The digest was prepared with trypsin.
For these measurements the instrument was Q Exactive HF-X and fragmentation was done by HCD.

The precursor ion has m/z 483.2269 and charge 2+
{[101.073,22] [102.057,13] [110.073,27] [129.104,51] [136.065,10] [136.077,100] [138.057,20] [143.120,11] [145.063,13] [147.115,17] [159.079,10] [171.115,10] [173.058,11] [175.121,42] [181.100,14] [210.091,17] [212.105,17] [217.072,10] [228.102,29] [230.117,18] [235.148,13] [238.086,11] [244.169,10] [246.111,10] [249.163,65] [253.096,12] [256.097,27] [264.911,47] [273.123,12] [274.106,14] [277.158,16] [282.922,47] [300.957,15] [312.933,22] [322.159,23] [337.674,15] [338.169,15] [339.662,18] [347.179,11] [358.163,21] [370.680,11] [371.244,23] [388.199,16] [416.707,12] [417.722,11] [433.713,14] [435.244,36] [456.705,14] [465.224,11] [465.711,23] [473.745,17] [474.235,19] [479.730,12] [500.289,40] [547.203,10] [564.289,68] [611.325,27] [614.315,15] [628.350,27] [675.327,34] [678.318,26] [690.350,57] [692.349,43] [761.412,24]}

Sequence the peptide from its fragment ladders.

Precursor at m/z 483.2269 and 2+, hence neutral mass 964.439 Da.

y fragments, read from the C-terminus, starting with one water and one proton (19.018):
y1 175.121: +156.103 = R
y2 322.159: +147.038 = M(+15.99)
y3 435.244: +113.085 = L/I
y4 564.289: +129.045 = E
y5 692.349: +128.060 = Q
Intact peptide (MH+) less the final y ion: 273.10 = a gap that could be S + W

With a proton (1.007) as the starting point, the b ladder from the N-terminus reads:
b2 173.058: +172.051 = a gap that could be D + G
b3 274.106: +101.048 = T

Putting the steps together: [172.051]TQELM[Oxidation]R. This is not a full sequence. Mass does not tell L from I, so L stands for either.

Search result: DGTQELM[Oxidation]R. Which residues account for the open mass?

The gap of 172.051 is DG, calculated 172.048.
Peptide mass: 964.428 Da (calculated).

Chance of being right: 99%
Marked peaks:
175.12 → y1
322.16 → y2
435.24 → y3
564.29 → y4
692.35 → y5
173.06 → b2
274.11 → b3
371.24 → y3-CH4SO
500.29 → y4-CH4SO
628.35 → y5-CH4SO
675.33 → y5-NH3
337.67 → y5-H2O^2
388.20 → y6-H2O^2
416.71 → y7-H2O^2
256.10 → b3-H2O
145.06 → a2
246.11 → a3
101.07 → imm Q
102.06 → imm E